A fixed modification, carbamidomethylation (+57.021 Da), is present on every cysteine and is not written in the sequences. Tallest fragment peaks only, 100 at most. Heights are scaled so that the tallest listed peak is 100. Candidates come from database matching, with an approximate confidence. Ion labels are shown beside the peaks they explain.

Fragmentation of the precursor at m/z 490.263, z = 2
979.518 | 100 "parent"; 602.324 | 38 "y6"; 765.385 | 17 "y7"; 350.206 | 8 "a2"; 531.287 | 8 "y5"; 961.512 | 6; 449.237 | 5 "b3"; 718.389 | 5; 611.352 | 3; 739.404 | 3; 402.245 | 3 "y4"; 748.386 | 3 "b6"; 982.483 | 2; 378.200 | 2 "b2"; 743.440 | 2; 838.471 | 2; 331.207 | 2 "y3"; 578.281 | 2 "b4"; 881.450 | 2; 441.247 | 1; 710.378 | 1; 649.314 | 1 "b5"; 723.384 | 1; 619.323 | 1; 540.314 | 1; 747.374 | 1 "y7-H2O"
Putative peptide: K(hib)YAEAVGR
Estimated probability: 0.90
Chemical formula: C43H70N12O14 | Monoisotopic mass: 978.5134 Da | Explained intensity: 86% | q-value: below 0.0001 | Protein's organism: Mus musculus | Order taken from the database: G7-R8

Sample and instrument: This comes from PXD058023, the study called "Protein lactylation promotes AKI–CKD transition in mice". Sample: Mus musculus. Recorded for this sample: material: kidney. Protease: trypsin. Instrument for these spectra: timsTOF Pro. These are deconvoluted peaks, so an ion of higher charge, the precursor included, can appear at its 1+ m/z.